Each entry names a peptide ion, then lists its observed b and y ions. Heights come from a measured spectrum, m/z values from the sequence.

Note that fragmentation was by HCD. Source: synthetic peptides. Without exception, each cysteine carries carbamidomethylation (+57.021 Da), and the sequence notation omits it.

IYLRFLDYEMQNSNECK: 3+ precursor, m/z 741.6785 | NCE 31
147.113 0.526 y1
277.155 0.187 b2
307.143 0.569 y2
436.186 0.120 y3
461.263 0.101 b7^2
550.229 0.105 y4
607.316 0.098 b9^2
637.261 0.357 y5
693.408 0.185 b5
751.304 0.632 y6
806.492 0.145 b6
879.362 0.303 y7
921.519 1.000 b7
1010.403 0.294 y8
1038.961 0.087 b16^2
1084.583 0.299 b8
1213.625 0.708 b9
1344.666 0.103 b10

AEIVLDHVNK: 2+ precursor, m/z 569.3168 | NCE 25
147.113 0.123 y1
201.087 1.000 b2
261.156 0.211 y2
314.171 0.820 b3
360.224 0.084 y3
363.201 0.040 y6^2
412.735 0.177 y7^2
413.239 0.354 b4
469.277 0.935 y8^2
496.264 0.008 b9^2
497.283 0.212 y4
526.324 0.057 b5
533.798 0.164 y9^2
612.310 0.393 y5
641.350 0.032 b6
725.394 0.863 y6
778.409 0.063 b7
824.462 0.808 y7
877.478 0.091 b8
937.547 0.391 y8
991.521 0.070 b9
1066.589 0.008 y9

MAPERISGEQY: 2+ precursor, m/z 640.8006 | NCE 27
182.081 0.445 y1
203.085 0.277 b2
310.140 0.152 y2
539.762 0.930 y9^2
550.264 0.100 b10^2
585.281 0.066 b5
698.365 0.106 b6
785.397 0.068 b7
842.419 0.059 b8
852.421 0.079 y7
971.461 0.407 b9
1078.516 1.000 y9
1099.520 0.167 b10
1149.553 0.138 y10